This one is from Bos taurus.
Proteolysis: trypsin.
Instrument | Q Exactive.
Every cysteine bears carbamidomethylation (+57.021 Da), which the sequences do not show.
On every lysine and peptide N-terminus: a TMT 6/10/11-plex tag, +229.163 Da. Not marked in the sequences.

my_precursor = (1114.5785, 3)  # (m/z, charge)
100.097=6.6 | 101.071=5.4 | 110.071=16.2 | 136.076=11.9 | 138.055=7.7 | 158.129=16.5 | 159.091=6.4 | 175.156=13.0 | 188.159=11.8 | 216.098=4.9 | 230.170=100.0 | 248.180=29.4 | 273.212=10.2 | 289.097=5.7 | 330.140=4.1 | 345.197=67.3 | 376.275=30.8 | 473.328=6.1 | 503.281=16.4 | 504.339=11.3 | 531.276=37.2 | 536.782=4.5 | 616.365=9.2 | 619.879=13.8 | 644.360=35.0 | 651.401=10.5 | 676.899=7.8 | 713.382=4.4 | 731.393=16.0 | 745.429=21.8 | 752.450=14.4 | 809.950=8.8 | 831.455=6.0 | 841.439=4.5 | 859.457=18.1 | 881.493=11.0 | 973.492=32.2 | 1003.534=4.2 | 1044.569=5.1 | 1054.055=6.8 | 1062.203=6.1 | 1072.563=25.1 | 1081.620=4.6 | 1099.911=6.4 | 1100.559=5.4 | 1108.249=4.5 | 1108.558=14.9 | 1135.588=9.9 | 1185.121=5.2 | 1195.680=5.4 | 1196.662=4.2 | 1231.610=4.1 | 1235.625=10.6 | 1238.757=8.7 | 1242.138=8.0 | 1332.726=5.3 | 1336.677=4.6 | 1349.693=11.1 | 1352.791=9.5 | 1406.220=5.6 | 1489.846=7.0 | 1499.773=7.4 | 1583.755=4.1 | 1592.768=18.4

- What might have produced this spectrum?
  DWLSQNVYTCQVEHNKETFQK
Confidence: near certain, 99%

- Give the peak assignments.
  imm(Q) = 101.071, imm(H) = 110.071, imm(Y) = 136.076, imm(W) = 159.091, internal SQ = 216.098, whole tag = 230.170, internal CQ = 289.097, internal SQN = 330.140, b(1) = 345.197, y(1) = 376.275, a(2) = 503.281, y(2) = 504.339, b(2) = 531.276, a(3) = 616.365, y(6)(2+) = 619.879, b(3) = 644.360, y(3) = 651.401, y(7)(2+) = 676.899, b(4)-H2O = 713.382, b(4) = 731.393, y(8)(2+) = 745.429, y(4) = 752.450, y(9)(2+) = 809.950, a(5) = 831.455, b(5)-H2O = 841.439, b(5) = 859.457, y(5) = 881.493, b(6) = 973.492, y(12)(2+) = 1003.534, a(7) = 1044.569, y(13)(2+) = 1054.055, b(7) = 1072.563, y(14)(2+) = 1135.588, y(15)(2+) = 1185.121, b(8) = 1235.625, y(6) = 1238.757, y(16)(2+) = 1242.138, b(9) = 1336.677, y(18)(2+) = 1349.693, y(7) = 1352.791, y(19)(2+) = 1406.220, y(8) = 1489.846

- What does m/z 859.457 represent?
  The peak at m/z 859.457 comes from b(5), that is, the first 5 residues (DWLSQ), charge 1+.

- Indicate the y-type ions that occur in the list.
  y1, y2, y3, y4, y5, y6, y7, y8, y9, y12, y13, y14, y15, y16, y18 and y19.